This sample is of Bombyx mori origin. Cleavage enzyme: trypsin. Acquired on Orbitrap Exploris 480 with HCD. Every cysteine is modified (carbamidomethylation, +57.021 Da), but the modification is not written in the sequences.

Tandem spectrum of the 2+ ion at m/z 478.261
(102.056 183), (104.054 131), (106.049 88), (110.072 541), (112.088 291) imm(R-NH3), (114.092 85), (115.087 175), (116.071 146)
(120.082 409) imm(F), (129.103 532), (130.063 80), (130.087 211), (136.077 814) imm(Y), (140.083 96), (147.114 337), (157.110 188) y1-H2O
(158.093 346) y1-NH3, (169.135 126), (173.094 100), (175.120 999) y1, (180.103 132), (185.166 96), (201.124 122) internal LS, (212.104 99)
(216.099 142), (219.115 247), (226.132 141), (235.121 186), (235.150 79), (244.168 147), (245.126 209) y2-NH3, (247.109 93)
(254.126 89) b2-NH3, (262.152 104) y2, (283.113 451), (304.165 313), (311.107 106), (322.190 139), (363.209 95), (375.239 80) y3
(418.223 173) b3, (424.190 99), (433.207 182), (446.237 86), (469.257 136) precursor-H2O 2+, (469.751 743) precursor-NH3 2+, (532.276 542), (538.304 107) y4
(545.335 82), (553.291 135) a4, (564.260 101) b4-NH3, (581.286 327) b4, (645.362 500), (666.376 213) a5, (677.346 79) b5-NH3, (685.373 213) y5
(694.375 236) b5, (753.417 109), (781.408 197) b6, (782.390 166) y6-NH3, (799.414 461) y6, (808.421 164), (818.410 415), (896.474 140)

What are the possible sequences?
  RNFYLSR: firm, 99%

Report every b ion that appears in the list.
b3, b4, b5 and b6.

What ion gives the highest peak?
m/z 175.120 is assigned as y1, that is, the last residue (R), charge 1+.